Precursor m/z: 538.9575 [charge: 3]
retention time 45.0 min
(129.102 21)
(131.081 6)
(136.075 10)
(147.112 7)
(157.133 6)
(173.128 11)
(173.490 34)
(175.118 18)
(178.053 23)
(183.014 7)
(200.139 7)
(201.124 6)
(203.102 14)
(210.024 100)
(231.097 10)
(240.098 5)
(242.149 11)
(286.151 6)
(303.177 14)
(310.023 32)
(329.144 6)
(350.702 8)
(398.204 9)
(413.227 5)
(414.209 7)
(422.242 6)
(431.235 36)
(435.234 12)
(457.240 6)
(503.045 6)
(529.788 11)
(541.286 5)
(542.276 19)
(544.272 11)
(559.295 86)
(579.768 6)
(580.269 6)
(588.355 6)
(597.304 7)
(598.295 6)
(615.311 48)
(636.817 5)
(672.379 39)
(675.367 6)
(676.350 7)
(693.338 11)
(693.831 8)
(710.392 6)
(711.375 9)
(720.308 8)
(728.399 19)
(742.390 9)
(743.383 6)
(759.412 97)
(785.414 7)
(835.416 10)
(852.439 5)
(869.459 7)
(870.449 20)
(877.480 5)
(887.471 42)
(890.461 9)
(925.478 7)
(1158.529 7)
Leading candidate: ASKEQALQSLQQQR (0.99)
Mods: none | Chemical formula: C66H115N23O24 | Calculated mass: 1613.8485 Da | Error: +1.3 ppm | Intensity explained: 58% | Backbone bonds with an ion: 9 of 13 | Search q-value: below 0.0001
Fragment annotation: a2 = 131.081, SL-28 internal = 173.128, y1 = 175.118, SL internal = 201.124, LQ internal = 242.149, y2-17 = 286.151, y2 = 303.177, EQA internal = 329.144, b4-18 = 398.204, y3-18 = 413.227, y3-17 = 414.209, y3 = 431.235, y7-18(2+) = 435.234, KEQA internal = 457.240, y4-18 = 541.286, y4-17 = 542.276, b5 = 544.272, y4 = 559.295, b6-18 = 597.304, b6 = 615.311, y5 = 672.379, b7-18 = 710.392, b7-17 = 711.375, b7 = 728.399, y6-17 = 742.390, y6 = 759.412, y7-18 = 869.459, y7-17 = 870.449, y7 = 887.471, b9-18 = 925.478

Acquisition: Species of origin: Mus musculus. Cells lysed in 4% sodium deoxycholate, reduced with DTT, alkylated with iodoacetamide, trypsin digested overnight, SDC removed by TFA precipitation, desalted on Oasis HLB µElution plate; LC-MS/MS on Orbitrap Fusion Lumos. The peptides come from proteins digested with trypsin. Instrument: Orbitrap Fusion Lumos, HCD.